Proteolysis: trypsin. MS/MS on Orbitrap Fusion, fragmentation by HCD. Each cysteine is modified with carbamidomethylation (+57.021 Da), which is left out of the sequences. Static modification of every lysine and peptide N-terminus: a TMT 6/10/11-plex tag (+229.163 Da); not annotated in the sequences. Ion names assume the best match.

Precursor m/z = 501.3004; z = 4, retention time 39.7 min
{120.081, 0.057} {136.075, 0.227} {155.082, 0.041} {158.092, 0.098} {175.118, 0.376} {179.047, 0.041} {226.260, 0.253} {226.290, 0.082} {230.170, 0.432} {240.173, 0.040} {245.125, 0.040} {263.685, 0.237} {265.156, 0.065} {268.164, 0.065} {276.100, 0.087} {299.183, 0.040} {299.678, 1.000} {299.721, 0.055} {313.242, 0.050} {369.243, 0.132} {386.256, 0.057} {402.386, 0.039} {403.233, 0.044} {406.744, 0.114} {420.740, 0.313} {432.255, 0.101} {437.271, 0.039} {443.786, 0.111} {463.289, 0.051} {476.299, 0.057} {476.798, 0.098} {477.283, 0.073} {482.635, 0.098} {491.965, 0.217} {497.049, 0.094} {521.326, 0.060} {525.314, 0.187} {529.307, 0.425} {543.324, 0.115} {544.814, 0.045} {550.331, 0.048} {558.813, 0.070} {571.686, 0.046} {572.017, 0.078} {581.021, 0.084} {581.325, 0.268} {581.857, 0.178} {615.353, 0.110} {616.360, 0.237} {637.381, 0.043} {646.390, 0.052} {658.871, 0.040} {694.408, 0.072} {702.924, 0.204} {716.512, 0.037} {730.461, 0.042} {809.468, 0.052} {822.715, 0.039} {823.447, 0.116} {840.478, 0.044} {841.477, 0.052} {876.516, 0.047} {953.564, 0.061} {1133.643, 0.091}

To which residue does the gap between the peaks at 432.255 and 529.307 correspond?
The interval measures 97.052 and matches proline (P), residue mass 97.053.

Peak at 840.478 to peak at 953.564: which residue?
The interval measures 113.086 and matches leucine or isoleucine (L/I), residue mass 113.084.

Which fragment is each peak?
y1 175.12, y4 432.26, y5 529.31, y5^2 265.16, y6^2 443.79, y7^2 525.31, y8^2 581.86, y9^2 646.39, y10^2 702.92, b3^2 299.68, b5 840.48, b5^2 420.74, b6 953.56, b6^2 477.28, b7^2 558.81, b8^3 491.97, b10^3 543.32, b11^3 581.02, y1-NH3 158.09, y2-NH3 245.13, y9-H2O^2 637.38, b3-NH3 581.33, b4-NH3 694.41, b5-NH3 823.45, precursor-NH3^4 497.05, internal PG 155.08, internal PGL 268.16, internal YK 521.33, imm Y 136.08, intact tag 230.17

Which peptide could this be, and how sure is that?
  RPDLEIYKPGLSR (confident)

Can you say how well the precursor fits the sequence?
The calculated m/z equals 501.3017; accordingly, the error equals -2.6 ppm.

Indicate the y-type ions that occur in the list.
y1, y4, y5, y6, y7, y8, y9 and y10.

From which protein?
Telomerase-binding protein EST1A (SMG6, Q86US8), residues 46 to 58.

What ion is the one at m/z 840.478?
The identity of the m/z 840.478 peak is b5: the first 5 residues (RPDLE), charge 1+.